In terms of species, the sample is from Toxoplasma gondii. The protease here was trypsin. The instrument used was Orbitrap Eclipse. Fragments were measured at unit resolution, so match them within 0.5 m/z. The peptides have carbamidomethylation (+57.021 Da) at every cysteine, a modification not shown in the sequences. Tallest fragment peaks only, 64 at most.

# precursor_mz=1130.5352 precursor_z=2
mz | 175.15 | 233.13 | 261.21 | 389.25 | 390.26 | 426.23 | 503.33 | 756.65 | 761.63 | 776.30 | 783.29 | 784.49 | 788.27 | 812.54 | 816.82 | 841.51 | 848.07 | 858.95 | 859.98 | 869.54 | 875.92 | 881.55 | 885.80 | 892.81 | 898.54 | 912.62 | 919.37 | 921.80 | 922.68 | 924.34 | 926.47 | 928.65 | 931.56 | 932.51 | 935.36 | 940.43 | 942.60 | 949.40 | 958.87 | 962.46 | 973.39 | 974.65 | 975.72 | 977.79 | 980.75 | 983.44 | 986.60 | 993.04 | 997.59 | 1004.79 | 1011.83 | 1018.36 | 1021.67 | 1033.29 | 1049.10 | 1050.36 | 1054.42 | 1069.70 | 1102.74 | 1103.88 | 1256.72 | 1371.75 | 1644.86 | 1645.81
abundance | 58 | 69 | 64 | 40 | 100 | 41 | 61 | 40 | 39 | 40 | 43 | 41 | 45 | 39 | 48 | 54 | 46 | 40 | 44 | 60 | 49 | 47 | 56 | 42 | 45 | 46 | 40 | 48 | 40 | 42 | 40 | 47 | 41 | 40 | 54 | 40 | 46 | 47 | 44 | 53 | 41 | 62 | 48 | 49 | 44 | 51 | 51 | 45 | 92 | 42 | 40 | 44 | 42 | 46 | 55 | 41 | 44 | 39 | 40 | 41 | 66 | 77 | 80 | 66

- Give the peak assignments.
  {"175.15": "y1 +R", "869.54": "y7", "997.59": "y8 +Q", "1256.72": "y10 +CV", "1371.75": "y11 +D", "1644.86": "y13 +CL", "261.21": "b2 +FI", "390.26": "b3 +E", "503.33": "b4 +L", "1004.79": "b8", "986.60": "b8-H2O", "233.13": "a2", "1645.81": "y13 isotope"}

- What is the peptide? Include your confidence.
  FIELLCLDCVQSTEEFTR
Est. probability: 0.99
Could also be: none found

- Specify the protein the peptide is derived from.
  Spindle assembly abnormal protein 6 N-terminal domain-containing protein (TGME49_301420, A0A125YIU0), residues 168 to 185.